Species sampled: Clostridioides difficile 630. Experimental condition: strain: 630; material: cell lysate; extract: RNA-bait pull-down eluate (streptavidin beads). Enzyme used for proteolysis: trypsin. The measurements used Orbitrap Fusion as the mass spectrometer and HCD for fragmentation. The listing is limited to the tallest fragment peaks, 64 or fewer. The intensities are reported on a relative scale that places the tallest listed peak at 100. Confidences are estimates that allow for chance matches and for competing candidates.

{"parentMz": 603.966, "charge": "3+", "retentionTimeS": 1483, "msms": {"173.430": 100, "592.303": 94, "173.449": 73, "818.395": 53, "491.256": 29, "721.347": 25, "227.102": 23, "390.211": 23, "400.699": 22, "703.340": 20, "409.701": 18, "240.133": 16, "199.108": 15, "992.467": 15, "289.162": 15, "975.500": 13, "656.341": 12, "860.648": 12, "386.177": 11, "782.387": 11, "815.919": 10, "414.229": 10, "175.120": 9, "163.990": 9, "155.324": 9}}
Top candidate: EKVGIM[+15.9949]FGNPETTTGGR
Estimated confidence: very high, 99%
Monoisotopic mass: 1808.8727 Da; Share of listed intensity explained: 59%; Precursor neutral mass: 1808.876 Da; Residues the ladder does not order: E1-G4, I5-N9
What each peak is:
| m/z | ion |
|---|---|
| 175.120 | y1 |
| 199.108 | b4-NH3^2+ |
| 227.102 | int PE |
| 240.133 | b2-H2O |
| 289.162 | y3 |
| 390.211 | y4 |
| 400.699 | y8-H2O^2+ |
| 409.701 | y8^2+ |
| 414.229 | b4 |
| 491.256 | y5 |
| 592.303 | y6 |
| 656.341 | b6-H2O |
| 703.340 | y7-H2O |
| 721.347 | y7 |
| 818.395 | y8 |